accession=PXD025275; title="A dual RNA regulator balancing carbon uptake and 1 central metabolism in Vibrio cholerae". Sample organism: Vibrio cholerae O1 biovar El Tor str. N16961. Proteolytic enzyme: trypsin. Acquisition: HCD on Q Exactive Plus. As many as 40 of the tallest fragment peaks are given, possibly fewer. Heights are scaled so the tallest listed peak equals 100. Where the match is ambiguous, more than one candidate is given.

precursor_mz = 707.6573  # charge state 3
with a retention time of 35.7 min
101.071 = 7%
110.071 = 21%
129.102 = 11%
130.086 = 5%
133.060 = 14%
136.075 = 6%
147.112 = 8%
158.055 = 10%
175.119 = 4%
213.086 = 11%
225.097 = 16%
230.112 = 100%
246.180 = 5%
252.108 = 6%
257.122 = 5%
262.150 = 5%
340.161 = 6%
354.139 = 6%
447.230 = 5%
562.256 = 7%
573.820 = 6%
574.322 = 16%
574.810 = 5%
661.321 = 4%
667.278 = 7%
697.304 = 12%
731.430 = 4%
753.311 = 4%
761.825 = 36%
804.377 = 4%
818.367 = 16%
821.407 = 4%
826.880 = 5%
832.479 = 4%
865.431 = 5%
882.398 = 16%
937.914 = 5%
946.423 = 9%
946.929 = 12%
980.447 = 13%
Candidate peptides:
- SHENQLRDPNSDELQQPN: 99%
Mods: none
Chemical formula: C85H133N29O35
Calculated mass: 2119.9519 Da
Error: -0.9 ppm
Bond coverage: 10 of 17
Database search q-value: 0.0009
Protein: Ubiquinol-cytochrome c reductase iron-sulfur subunit (VC_0573, Q9KUE8)
Protein positions: 87-104
Organism: Vibrio cholerae
Specificity: one end was not made by the enzyme
Stretches of unproven order: S1-H2, N4-R7, P9-D12
Fragment annotation: 101.071 (imm Q) | 110.071 (imm H) | 133.060 (y(1)) | 213.086 (y(2)-NH3) | 225.097 (b(2)) | 230.112 (y(2)) | 257.122 (int(QQ)) | 340.161 (y(3)-H2O) | 354.139 (b(3)) | 697.304 (b(12)²⁺) | 753.311 (b(13)-NH3²⁺) | 761.825 (b(13)²⁺) | 818.367 (b(14)²⁺) | 865.431 (b(7)) | 882.398 (b(15)²⁺) | 937.914 (b(16)-NH3²⁺) | 946.423 (b(16)²⁺) | 946.929 (b(16)²⁺ isotope) | 980.447 (b(8))